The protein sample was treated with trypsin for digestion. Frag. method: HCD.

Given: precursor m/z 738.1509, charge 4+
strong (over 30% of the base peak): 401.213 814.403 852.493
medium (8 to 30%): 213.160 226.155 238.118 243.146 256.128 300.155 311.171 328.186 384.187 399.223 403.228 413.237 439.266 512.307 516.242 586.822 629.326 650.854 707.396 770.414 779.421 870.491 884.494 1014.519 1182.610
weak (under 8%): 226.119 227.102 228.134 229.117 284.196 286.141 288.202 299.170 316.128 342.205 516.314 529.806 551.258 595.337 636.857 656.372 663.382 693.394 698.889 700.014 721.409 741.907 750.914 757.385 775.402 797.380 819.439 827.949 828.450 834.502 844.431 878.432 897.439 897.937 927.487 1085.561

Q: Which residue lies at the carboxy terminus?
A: R = arginine.

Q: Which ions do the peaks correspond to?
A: [(401.213, "y3 +PER"), (516.242, "y4 +D"), (629.326, "y5 +I"), (757.385, "y6 +Q"), (814.403, "y7 +G"), (927.487, "y8 +L"), (1014.519, "y9 +S"), (1085.561, "y10 +A"), (1182.610, "y11 +P"), (226.155, "b2 +KP"), (834.502, "b8"), (529.806, "b10²⁺ +SH"), (586.822, "b11²⁺ +N"), (650.854, "b12²⁺ +Q"), (707.396, "b13²⁺ +L"), (750.914, "b14²⁺ +S"), (779.421, "b15²⁺ +G"), (827.949, "b16²⁺ +P"), (884.494, "b17²⁺ +I"), (384.187, "y3-NH3"), (797.380, "y7-NH3"), (698.889, "b13-NH3²⁺"), (741.907, "b14-H2O²⁺"), (770.414, "b15-H2O²⁺"), (819.439, "b16-NH3²⁺"), (227.102, "internal PE"), (229.117, "internal DI"), (238.118, "internal PAS-H2O"), (256.128, "internal PAS"), (299.170, "internal LGQ"), (828.450, "b16²⁺+i")]

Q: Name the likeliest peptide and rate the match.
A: KPGPDIILSHNQLSGPIPASLGQIDPER 99%